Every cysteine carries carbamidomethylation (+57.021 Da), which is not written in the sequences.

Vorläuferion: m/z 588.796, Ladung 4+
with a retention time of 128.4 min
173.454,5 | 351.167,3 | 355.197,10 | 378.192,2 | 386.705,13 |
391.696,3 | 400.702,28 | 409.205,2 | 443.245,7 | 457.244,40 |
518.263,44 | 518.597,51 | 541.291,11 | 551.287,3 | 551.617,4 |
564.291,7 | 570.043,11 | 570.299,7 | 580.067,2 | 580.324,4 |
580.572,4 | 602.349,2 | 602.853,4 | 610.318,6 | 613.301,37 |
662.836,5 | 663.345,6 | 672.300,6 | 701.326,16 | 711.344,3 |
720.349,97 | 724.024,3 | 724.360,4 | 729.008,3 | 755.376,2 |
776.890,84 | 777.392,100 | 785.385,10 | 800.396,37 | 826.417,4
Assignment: KPVTDCVIS[+27.9949]VPSFFTDAERR [40%]
What each peak is:
351.17: b6(2+)
391.70: b7-18(2+)
400.70: b7(2+)
409.21: y10(3+)
457.24: b8(2+)
518.26: y13(3+)
518.60: y13(3+) iso1
551.29: y14(3+)
551.62: y14(3+) iso1
564.29: b10(2+)
613.30: y10(2+)
662.84: y11(2+)
672.30: PVTDCV internal
701.33: b6
711.34: y12-18(2+)
720.35: y12(2+)
776.89: y13(2+)
777.39: y13(2+) iso1
800.40: b7
826.42: y14(2+)

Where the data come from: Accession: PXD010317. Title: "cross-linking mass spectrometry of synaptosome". Species sampled: Mus musculus. Sample details: run type: fraction series; strain: C57BL/6; material: hippocampus; extract: synaptosome fraction; treatment: DSSO cross-linking; fraction: SCX fraction 18. Cleaved with trypsin. Fragmentation: CID; instrument: LTQ Orbitrap Elite.